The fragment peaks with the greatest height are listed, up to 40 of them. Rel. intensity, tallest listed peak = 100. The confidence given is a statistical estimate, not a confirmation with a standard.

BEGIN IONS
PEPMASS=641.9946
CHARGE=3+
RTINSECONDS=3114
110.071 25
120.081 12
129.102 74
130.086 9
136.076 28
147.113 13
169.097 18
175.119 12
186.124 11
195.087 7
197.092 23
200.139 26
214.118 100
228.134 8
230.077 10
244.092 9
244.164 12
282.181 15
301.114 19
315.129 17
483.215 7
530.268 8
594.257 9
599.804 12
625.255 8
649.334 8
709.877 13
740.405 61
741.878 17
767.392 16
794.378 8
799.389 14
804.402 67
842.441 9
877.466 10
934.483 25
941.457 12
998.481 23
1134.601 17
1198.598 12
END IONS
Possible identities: {"VNIN(+0.98)GGAVSLGHPIGM(+15.99)SGAR": "99%"}
Modifications: deamidation on N4 and oxidation on M16
Molecular formula: C80H134N26O27S
Calculated mass: 1922.9632 Da
Precursor mass error: -0.7 ppm
Share of listed intensity explained: 70%
Cleavages seen: 10 of 19
Protein match: Acetyl-CoA acetyltransferase, mitochondrial (ACAT1, P24752)
Location: 374-393
Organism: Homo sapiens
Precursor neutral mass: 1922.962 Da
Peak assignments: 175.119 -> y1+, 594.257 -> y6+, 804.402 -> y8+, 941.457 -> y9+, 998.481 -> y10+, 1198.598 -> y12+, 599.804 -> y12++, 649.334 -> y13++, 741.878 -> y16++, 799.389 -> y17++, 214.118 -> b2+, 530.268 -> y6-CH4SO+, 740.405 -> y8-CH4SO+, 877.466 -> y9-CH4SO+, 934.483 -> y10-CH4SO+, 1134.601 -> y12-CH4SO+, 709.877 -> y16-CH4SO++, 767.392 -> y17-CH4SO++, 197.092 -> b2-NH3+, 186.124 -> a2+, 195.087 -> internal-GH, 200.139 -> internal-NI-CO, 228.134 -> internal-NI, 230.077 -> internal-N(+0.98)GG, 301.114 -> internal-N(+0.98)GGA, 110.071 -> imm H

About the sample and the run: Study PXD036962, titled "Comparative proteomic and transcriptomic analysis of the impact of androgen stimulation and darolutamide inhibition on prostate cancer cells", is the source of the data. The analysed material came from Homo sapiens. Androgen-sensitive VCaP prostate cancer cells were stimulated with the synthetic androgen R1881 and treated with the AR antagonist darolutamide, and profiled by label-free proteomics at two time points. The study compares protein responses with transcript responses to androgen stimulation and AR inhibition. Conditions of this sample: strain: VCaP; material: prostate cancer cell line. The peptides result from digestion with trypsin. Spectra were recorded on Q Exactive Plus using HCD fragmentation.